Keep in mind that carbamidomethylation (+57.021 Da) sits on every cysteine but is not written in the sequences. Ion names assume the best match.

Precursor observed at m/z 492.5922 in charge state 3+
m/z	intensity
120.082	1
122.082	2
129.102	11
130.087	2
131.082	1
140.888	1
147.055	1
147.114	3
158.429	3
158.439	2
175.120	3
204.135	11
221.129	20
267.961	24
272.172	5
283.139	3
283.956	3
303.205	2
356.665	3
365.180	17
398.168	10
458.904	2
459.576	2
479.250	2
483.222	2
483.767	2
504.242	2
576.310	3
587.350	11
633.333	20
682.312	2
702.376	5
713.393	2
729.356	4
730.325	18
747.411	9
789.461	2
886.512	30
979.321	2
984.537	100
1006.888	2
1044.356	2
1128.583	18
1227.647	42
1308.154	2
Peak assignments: 175.12 = y1 +R, 504.24 = y4 +EAE, 729.36 = y6 +PQ, 365.18 = y6(2+), 1128.58 = y9 +KRD, 1227.65 = y10 +V, 747.41 = b6, 356.67 = y6-17(2+), 221.13 = a2, 120.08 = imm. F
Likeliest peptide: TFVKRDPQEAER [fairly high]
Modifications: none
Chemical formula: C63H102N20O21
Precursor error: +1.3 ppm
Matched intensity: 29%
Backbone bonds with an ion: 5 of 11
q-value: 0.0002
Protein's organism: Escherichia coli
Order not shown by the fragments: T1-F2, K4-D6, P7-Q8, E9-E11

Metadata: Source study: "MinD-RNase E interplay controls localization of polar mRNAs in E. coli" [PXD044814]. The sample was obtained from Escherichia coli. Digest: trypsin. Measured on Q Exactive Plus. These are deconvoluted peaks, so an ion of higher charge, the precursor included, can appear at its 1+ m/z.